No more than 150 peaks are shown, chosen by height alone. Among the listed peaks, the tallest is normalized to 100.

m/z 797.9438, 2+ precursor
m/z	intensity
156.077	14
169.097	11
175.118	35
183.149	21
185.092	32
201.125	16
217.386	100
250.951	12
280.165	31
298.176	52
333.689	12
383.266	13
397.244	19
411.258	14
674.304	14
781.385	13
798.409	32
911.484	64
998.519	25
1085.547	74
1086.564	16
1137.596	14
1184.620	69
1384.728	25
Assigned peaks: 175.118 = y1; 183.149 = a2; 185.092 = internal-PS; 280.165 = b3-H2O; 298.176 = b3; 383.266 = a4; 397.244 = internal-PSIV; 411.258 = b4; 911.484 = y8; 998.519 = y9; 1085.547 = y10; 1184.620 = y11; 1384.728 = y13
Hits: {"IPSIVSSPLNSPLDR": "firm, 99%"}
Explained intensity: 65%; Protein: Nuclear pore complex protein Nup153 (NUP153, P49790); Location: 328-342; Organism: Homo sapiens; Precursor neutral mass: 1593.873 Da; Stretches of unproven order: I1-P2, P8-D14

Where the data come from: Organism of origin: Homo sapiens. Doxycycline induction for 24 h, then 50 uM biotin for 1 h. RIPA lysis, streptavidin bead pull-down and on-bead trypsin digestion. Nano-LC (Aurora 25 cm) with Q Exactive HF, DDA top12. Experimental condition: material: cells; extract: streptavidin pull-down of biotinylated proteins. Digestion of the proteins employed trypsin. The peptides were measured on Q Exactive HF. Peaks come from MaxQuant's processed lists, in which most multiply charged fragments are given as 1+.